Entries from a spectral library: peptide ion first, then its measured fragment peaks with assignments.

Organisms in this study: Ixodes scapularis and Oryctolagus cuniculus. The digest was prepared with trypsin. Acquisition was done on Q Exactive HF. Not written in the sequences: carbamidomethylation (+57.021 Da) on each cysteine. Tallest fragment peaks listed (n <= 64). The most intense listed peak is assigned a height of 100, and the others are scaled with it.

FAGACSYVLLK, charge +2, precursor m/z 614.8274
86.10 [85] (L/I immonium)
88.04 [2]
91.06 [4]
92.51 [4]
101.07 [6] (internal AG-CO)
102.06 [6]
103.06 [4]
104.07 [9]
110.07 [16]
119.05 [3]
120.08 [100] (F immonium)
122.08 [59]
127.09 [5]
129.07 [2] (internal AG)
129.10 [24] (y1-H2O)
130.09 [11] (y1-NH3)
133.04 [4] (C(cam) immonium)
136.08 [74] (Y immonium)
143.12 [5]
144.06 [7]
147.11 [15] (y1)
173.06 [7]
173.13 [3]
175.12 [13]
183.15 [5]
187.15 [2]
191.12 [43] (a2)
199.18 [4]
201.09 [4]
201.13 [7]
219.11 [19] (b2)
219.15 [6]
228.13 [4]
235.11 [6]
249.16 [44]
258.15 [7]
276.14 [15] (b3)
277.16 [10]
286.14 [17]
297.16 [8]
301.19 [4]
308.09 [71]
312.18 [2]
357.07 [4]
369.18 [5]
373.28 [4] (y3)
377.20 [6]
396.23 [7]
425.27 [5]
441.74 [2] (y7^2)
538.35 [6]
609.39 [5]
673.33 [5]
722.45 [6] (y6)
723.44 [11]
724.43 [6]
789.48 [6]
815.45 [5]
870.50 [7]
871.49 [5]
882.48 [4] (y7)
941.53 [5]
952.54 [6]
1010.54 [7] (y9)
Chance of being right: 98%

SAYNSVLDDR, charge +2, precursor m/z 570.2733
84.05 [3]
84.08 [10]
86.10 [18] (L/I immonium)
87.06 [3] (N immonium)
92.51 [2]
101.07 [1]
102.06 [2]
104.07 [11]
110.07 [5]
113.07 [1]
115.09 [1]
120.08 [9]
122.08 [100]
127.09 [2]
129.10 [10]
130.09 [5]
131.08 [7] (a2)
133.06 [1]
136.08 [22] (Y immonium)
143.12 [5]
144.06 [8]
147.11 [3]
159.08 [2] (b2)
159.11 [1]
169.10 [1]
171.11 [5]
173.09 [3]
173.13 [4]
175.12 [8] (y1)
183.11 [1]
187.11 [2]
199.11 [1]
200.14 [1]
201.13 [10]
203.10 [2]
215.14 [1]
226.16 [1]
229.12 [1]
254.15 [1]
255.15 [5]
255.96 [1]
272.17 [1]
278.12 [2]
282.18 [1]
286.15 [2]
289.05 [1]
290.15 [4] (y2)
294.96 [2]
308.09 [1]
344.15 [2] (internal LDD)
352.06 [1]
353.22 [1]
436.26 [2]
472.30 [1]
518.26 [3] (y4)
553.36 [1]
560.28 [1]
700.38 [2]
704.36 [3] (y6)
778.34 [1]
818.41 [2] (y7)
Chance of being right: 99%

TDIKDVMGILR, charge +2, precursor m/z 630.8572
91.06 [2]
110.07 [5]
120.08 [10]
122.08 [10]
127.09 [2]
129.07 [2]
129.10 [96]
130.09 [4]
136.08 [19]
147.11 [4]
158.09 [3] (y1-NH3)
169.13 [4]
171.08 [5]
175.12 [18] (y1)
189.09 [6] (a2)
197.13 [3]
197.17 [2]
201.13 [4]
217.08 [22] (b2)
223.11 [7]
226.12 [4]
233.13 [3]
242.19 [14] (internal IK)
244.13 [3] (internal KD)
260.20 [3]
261.13 [2]
271.18 [3] (y2-NH3)
272.13 [2]
274.19 [20]
279.14 [2]
284.16 [2]
288.20 [6] (y2)
330.17 [4] (b3)
343.20 [2] (internal KDV)
357.22 [6] (internal DIK)
371.20 [3]
401.29 [2] (y3)
403.17 [2] (internal DVMG)
446.24 [4]
456.29 [2] (internal IKDV)
457.76 [5] (y8-NH3^2)
458.31 [19] (y4)
464.25 [2]
466.28 [26] (y8^2)
522.82 [23] (y9^2)
530.74 [3]
555.28 [4] (b5-H2O)
559.33 [4]
573.29 [7] (b5)
580.33 [3] (y10^2)
589.35 [33] (y5)
610.35 [2]
621.85 [2] (precursor-H2O^2)
672.36 [3] (b6)
688.42 [36] (y6)
727.35 [2]
729.43 [2]
757.44 [2]
803.45 [100] (y7)
861.52 [5]
890.41 [2]
931.55 [26] (y8)
1044.63 [4] (y9)
1060.46 [2]
Chance of being right: 99%

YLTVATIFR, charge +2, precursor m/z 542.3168
84.05 [3]
84.08 [1]
86.09 [1]
86.10 [35] (L/I immonium)
89.06 [7]
91.06 [1]
92.52 [2]
104.07 [12]
116.07 [1]
119.05 [3]
120.08 [5] (F immonium)
122.08 [97]
129.10 [3]
133.09 [5]
136.08 [100] (Y immonium)
155.12 [3]
159.09 [1]
166.09 [1]
173.13 [18] (internal TV-CO)
175.12 [6] (y1)
180.09 [1]
183.11 [3] (internal TV-H2O)
187.15 [1] (internal LT-CO)
199.18 [4]
201.10 [4]
201.12 [5] (internal TV)
204.14 [1]
215.14 [4] (internal LT)
227.18 [10]
235.15 [1]
249.16 [96] (a2)
268.21 [1]
277.16 [24] (b2)
305.16 [2] (y2-NH3)
322.19 [3] (y2)
334.18 [1]
340.26 [5]
360.19 [10] (b3-H2O)
363.06 [1]
378.20 [5] (b3)
431.27 [3]
435.27 [1] (y3)
536.32 [11] (y4)
607.36 [27] (y5)
706.43 [6] (y6)
807.48 [14] (y7)
817.46 [4]
Chance of being right: 99%